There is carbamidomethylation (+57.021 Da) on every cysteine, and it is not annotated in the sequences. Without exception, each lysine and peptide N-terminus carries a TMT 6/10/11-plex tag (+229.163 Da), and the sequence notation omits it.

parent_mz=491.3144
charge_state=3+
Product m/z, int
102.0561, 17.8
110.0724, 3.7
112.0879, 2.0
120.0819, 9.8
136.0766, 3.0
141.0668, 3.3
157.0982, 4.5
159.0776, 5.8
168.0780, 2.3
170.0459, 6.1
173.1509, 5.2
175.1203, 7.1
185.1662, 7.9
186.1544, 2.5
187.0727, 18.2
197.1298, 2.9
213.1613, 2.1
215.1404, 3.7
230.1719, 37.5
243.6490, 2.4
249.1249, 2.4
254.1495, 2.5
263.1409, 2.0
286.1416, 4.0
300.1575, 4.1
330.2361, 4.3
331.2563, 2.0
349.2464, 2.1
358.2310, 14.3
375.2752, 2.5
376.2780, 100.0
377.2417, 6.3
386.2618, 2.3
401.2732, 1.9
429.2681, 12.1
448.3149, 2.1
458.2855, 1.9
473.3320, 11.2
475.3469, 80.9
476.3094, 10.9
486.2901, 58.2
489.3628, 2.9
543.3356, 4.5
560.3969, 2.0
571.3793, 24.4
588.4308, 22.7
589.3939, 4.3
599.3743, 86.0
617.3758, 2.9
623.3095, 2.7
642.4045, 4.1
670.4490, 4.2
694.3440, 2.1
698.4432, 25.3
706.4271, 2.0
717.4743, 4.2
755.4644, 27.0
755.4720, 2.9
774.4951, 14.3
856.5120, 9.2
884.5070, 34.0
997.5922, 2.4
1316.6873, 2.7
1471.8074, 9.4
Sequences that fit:
1) QAGLVGELVK 99%
Molecular formula: C61[13C]8H120N14[15N]2O18
Monoisotopic mass: 1470.9176 Da
Error: +2.6 ppm
Share of listed intensity explained: 81%
Cleavages seen: 9 of 9
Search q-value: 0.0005
From protein: Large ribosomal subunit protein uL15 (rplO, Q0K638)
Protein's organism: Cupriavidus necator
Residues the ladder does not order: none
Fragment ions: 102.0561 [imm. E], 157.0982 [internal VG], 159.0776 [internal GE-CO], 185.1662 [internal LV-CO], 187.0727 [internal GE], 213.1613 [internal LV], 230.1719 [cleaved tag], 286.1416 [internal VGE], 300.1575 [internal GEL], 330.2361 [a1+], 358.2310 [b1+], 376.2780 [y1+], 401.2732 [a2+], 429.2681 [b2+], 475.3469 [y2+], 486.2901 [b3+], 571.3793 [a4+], 588.4308 [y3+], 599.3743 [b4+], 670.4490 [a5+], 698.4432 [b5+], 717.4743 [y4+], 755.4644 [b6+], 774.4951 [y5+], 856.5120 [a7+], 884.5070 [b7+], 997.5922 [b8+]

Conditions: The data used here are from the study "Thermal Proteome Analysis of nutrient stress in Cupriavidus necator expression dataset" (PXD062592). The biological source of the sample is Cupriavidus necator H16. Cells lysed in urea or heated over a 30–100 °C gradient then lysed; tryptic digestion, TMT-10plex labelling for thermal profiling; nano-LC C18, 300 min gradient; Q Exactive positive mode, top-12 DDA HCD; MaxQuant search. The protein sample was treated with trypsin for digestion. The instrument used was Q Exactive. Processing: isotope clusters collapsed and converted to charge 1; other peaks left as measured.